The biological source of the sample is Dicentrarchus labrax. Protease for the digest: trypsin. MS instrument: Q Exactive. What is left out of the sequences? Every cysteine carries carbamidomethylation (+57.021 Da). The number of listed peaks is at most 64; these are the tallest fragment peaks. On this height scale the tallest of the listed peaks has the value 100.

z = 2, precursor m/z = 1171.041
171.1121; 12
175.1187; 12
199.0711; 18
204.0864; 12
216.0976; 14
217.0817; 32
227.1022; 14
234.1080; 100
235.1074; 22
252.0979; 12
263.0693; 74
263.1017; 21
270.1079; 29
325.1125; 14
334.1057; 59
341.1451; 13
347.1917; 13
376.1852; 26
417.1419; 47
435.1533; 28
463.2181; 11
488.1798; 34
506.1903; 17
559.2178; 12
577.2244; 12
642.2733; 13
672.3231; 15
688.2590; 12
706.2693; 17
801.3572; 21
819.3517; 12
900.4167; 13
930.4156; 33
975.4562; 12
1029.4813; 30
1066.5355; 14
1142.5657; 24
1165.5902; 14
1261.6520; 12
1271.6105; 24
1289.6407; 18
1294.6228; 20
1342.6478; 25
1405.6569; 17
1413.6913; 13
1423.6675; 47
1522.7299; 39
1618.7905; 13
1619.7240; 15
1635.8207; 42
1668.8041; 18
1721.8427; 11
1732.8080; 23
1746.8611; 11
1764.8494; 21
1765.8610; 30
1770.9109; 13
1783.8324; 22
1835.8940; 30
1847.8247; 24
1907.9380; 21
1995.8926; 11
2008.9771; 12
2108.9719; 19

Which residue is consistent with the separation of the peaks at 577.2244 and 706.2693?
Gap: 129.0449 | Match: glutamate (E) | Residue mass: 129.0426

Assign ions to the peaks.
y2 234.11
b2 263.07
b3 334.11
b4-H2O 417.14
y12 1423.67
y14 1635.82
y13 1522.73
b5-H2O 488.18
y2-NH3 217.08
y15 isotope 1765.86
y16 1835.89
b3-CH4SO 270.11
b4 435.15
int LDF 376.19
b17 1847.82
b16 1732.81
b17-CH4SO 1783.83
int DF-CO 235.11
y15 1764.85
int DF 263.10
y11 1294.62
b16-CH4SO 1668.80
b2-CH4SO 199.07
y12-H2O 1405.66
b5 506.19
b7 706.27
b15 1619.72
y10 1165.59
y2-H2O 216.10
b9-H2O 900.42
b7-CH4SO 642.27
y3 347.19
y14-NH3 1618.79
b6 577.22
b7-H2O 688.26
b6-H2O 559.22
b8 819.35
y15-H2O 1746.86
int DFLS 463.22

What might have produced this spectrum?
M[+15.9949]DATAAELVEERDTALDFLSQ
Estimated probability: 99%